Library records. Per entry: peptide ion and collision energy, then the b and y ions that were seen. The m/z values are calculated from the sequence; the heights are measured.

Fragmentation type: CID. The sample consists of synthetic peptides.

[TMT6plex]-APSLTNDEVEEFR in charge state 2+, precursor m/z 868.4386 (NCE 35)
301.207 23 b1
322.187 16 y2
451.230 12 y3
485.292 5 b3
580.273 5 y4
598.376 7 b4
679.341 21 y5
699.424 6 b5
718.339 12 y12 2+
808.384 44 y6
813.467 5 b6
923.411 4 y7
928.494 42 b7
1037.453 7 y8
1057.536 15 b8
1138.501 14 y9
1156.605 10 b9
1251.585 4 y10
1285.647 16 b10
1338.617 5 y11
1414.690 27 b11
1435.670 100 y12
1561.758 8 b12

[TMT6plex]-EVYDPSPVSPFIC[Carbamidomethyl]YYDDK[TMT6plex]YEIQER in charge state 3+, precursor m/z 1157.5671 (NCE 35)
359.213 3 b1
458.281 5 b2
545.304 3 y4
597.838 14 y7 2+
621.345 3 b3
655.351 4 y8 2+
736.371 51 b4
837.410 1 y6
875.928 2 y11 2+
920.456 4 b6
955.943 1 y12 2+
1012.485 1 y13 2+
1086.020 2 y14 2+
1116.578 7 b8
1134.546 10 y15 2+
1178.062 4 y16 2+
1194.668 5 y7
1203.609 2 b9
1276.122 12 y18 2+
1309.695 5 y8
1317.646 3 b18 2+
1319.638 3 y19 2+
1368.165 100 y20 2+
1399.177 3 b19 2+
1424.722 1 y9
1425.678 4 y21 2+
1463.698 3 b20 2+
1507.210 5 y22 2+
1520.240 3 b21 2+
1556.744 2 y23 2+
1560.815 1 b12
1587.785 1 y10
1648.791 3 b23 2+
1750.849 2 y11
1910.879 3 y12

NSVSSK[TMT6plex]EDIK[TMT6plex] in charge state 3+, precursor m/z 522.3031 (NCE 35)
202.082 5 b2
301.151 17 b3
367.218 2 y4 2+
376.276 43 y1
388.183 5 b4
416.740 6 b6 2+
475.215 4 b5
481.261 13 b7 2+
489.360 18 y2
538.775 14 b8 2+
545.847 4 y5 2+
589.363 22 y6 2+
595.317 20 b9 2+
604.387 12 y3
632.879 100 y7 2+
682.414 16 y8 2+
725.930 1 y9 2+
733.429 17 y4

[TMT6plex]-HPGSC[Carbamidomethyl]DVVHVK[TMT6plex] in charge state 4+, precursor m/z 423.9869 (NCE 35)
261.155 1 b3 2+
306.705 13 y3 2+
356.239 1 y4 2+
367.229 35 b1
376.276 12 y1
384.687 1 b5 2+
391.548 1 y8 3+
405.774 17 y5 2+
406.868 8 b9 3+
410.555 2 y9 3+
439.891 2 b10 3+
442.200 7 b6 2+
442.906 100 y10 3+
463.287 2 y6 2+
464.282 1 b2
475.344 16 y2
491.734 12 b7 2+
541.269 8 b8 2+
543.302 2 y7 2+
586.818 6 y8 2+
609.798 3 b9 2+
612.403 3 y3
615.329 6 y9 2+
663.856 2 y10 2+

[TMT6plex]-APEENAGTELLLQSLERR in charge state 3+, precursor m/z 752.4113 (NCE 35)
230.635 7 y3 2+
301.207 16 b1
331.220 12 y2
451.264 1 y7 2+
507.806 2 y8 2+
527.303 7 b3
656.345 4 b4
660.379 2 y5
707.904 2 y12 2+
770.388 5 b5
800.444 13 y14 2+
841.425 10 b6
864.966 17 y15 2+
898.447 4 b7
901.521 1 y7
929.487 2 y16 2+
978.013 100 y17 2+
999.494 5 b8
1014.605 5 y8
1041.057 32 b17 2+
1127.690 1 y9
1128.537 9 b9
1241.621 6 b10
1354.705 4 b11
1467.789 3 b12

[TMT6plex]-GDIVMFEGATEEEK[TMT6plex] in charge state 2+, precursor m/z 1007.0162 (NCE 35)
287.192 2 b1
376.276 26 y1
402.219 100 b2
505.318 24 y2
515.303 55 b3
614.371 75 b4
634.361 28 y3
745.412 70 b5
763.404 14 y4
864.451 47 y5
892.480 45 b6
935.488 21 y6
992.510 54 y7
1021.523 39 b7
1078.544 23 b8
1121.552 42 y8
1149.581 18 b9
1250.629 11 b10
1268.621 55 y9
1379.671 11 b11
1399.661 52 y10
1498.730 24 y11
1508.714 13 b12
1611.814 21 y12
1637.757 13 b13
1726.841 2 y13

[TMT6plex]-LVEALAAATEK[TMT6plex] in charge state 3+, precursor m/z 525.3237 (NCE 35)
303.687 7 y3 2+
339.205 8 y4 2+
343.254 1 b1
374.724 5 y5 2+
376.276 100 y1
410.242 4 y6 2+
442.323 4 b2
502.303 19 y8 2+
505.318 70 y2
606.366 59 y3
616.358 3 y10 2+
642.402 4 b4
677.403 8 y4
748.440 3 y5
755.486 11 b5
819.477 1 y6
826.524 15 b6
897.561 8 b7
968.598 3 b8

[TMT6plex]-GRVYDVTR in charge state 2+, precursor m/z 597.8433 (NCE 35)
175.119 5 y1
276.167 2 y2
375.235 79 y3
376.701 11 y6 2+
410.729 8 b5 2+
443.293 3 b2
460.264 1 b6 2+
490.262 3 y4
510.787 7 b7 2+
542.361 2 b3
653.325 2 y5
705.424 2 b4
752.394 5 y6
820.451 100 b5
919.520 2 b6
1020.568 9 b7

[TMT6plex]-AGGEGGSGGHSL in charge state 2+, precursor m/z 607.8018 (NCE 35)
301.207 1 b1
356.193 4 y3
413.214 2 y4
415.250 2 b3
470.236 3 y5
498.738 94 b10 2+
542.254 100 b11 2+
544.293 11 b4
557.268 3 y6
601.314 2 b5
658.336 4 b6
671.311 4 y8
745.368 8 b7
802.389 8 b8
859.411 35 b9
914.396 2 y11
996.470 2 b10